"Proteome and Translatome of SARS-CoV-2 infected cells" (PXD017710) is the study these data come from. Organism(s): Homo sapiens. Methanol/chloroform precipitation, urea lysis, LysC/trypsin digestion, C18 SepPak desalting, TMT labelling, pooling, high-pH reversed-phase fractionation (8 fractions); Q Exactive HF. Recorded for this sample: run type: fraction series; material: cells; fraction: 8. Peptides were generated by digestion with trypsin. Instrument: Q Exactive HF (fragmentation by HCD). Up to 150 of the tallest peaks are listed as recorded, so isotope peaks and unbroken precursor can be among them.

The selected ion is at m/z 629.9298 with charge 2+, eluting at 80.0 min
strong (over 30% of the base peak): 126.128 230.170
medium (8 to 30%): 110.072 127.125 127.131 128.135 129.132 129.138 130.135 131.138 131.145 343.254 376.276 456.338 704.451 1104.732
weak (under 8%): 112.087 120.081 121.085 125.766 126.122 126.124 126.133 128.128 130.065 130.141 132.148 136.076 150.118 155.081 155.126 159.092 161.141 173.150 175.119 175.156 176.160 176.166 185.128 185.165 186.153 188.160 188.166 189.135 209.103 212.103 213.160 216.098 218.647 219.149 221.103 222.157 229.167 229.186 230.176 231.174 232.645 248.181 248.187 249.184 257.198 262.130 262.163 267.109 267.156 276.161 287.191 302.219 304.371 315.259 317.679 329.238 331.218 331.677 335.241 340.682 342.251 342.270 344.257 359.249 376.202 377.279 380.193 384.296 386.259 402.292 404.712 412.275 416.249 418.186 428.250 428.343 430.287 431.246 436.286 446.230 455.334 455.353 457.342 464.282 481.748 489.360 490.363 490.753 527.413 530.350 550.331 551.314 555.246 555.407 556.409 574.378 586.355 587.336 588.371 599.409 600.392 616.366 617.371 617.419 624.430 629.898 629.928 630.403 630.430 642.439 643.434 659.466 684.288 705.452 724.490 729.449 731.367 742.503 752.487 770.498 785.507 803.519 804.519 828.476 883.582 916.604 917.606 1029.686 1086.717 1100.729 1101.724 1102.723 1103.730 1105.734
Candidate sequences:
1) (tmt)-LIVSQLK(tmt) (0.99)
Modified residues: a TMT 6/10/11-plex tag on the N-terminus and a TMT 6/10/11-plex tag on K7
Molecular formula: C53[13C]8H109N11[15N]2O14
Theoretical neutral mass: 1257.8426 Da
Species: Homo sapiens
Peaks accounted for: y1 = 376.276, y2 = 489.360, y3 = 617.419, y4 = 704.451, y5 = 803.519, y6 = 916.604, b1 = 343.254, b2 = 456.338, b3 = 555.407, b4 = 642.439, b5 = 770.498, b6 = 883.582, y1-17 = 359.249, y3-18 = 599.409, y3-17 = 600.392, y5-18 = 785.507, b4-18 = 624.430, b5-18 = 752.487, a1 = 315.259, a2 = 428.343, a3 = 527.413, a5 = 742.503, prec(2+) = 629.928, int. IVSQ = 428.250, whole tag = 230.170, tag reporter = 126.122, tag reporter = 126.124, tag reporter = 126.128, tag reporter = 126.133, tag reporter = 127.125, tag reporter = 127.131, tag reporter = 128.128, tag reporter = 128.135, tag reporter = 129.132, tag reporter = 129.138, tag reporter = 130.135, tag reporter = 130.141, tag reporter = 131.138, tag reporter = 131.145, tag reporter iso1 = 132.148, whole tag iso1 = 231.174, b1 iso1 = 344.257, y1 iso1 = 377.279, b2 iso1 = 457.342, y2 iso1 = 490.363, b3 iso1 = 556.409, prec(2+) iso1 = 630.430, y4 iso1 = 705.452, y5 iso1 = 804.519, y6 iso1 = 917.606
Probably co-isolated: (tmt)-TVWLPGK(tmt), charge 2, m/z 629.90; its peaks: b2 = 430.287, y3 = 530.350, b3 = 616.366, y4 = 643.434, b4 = 729.449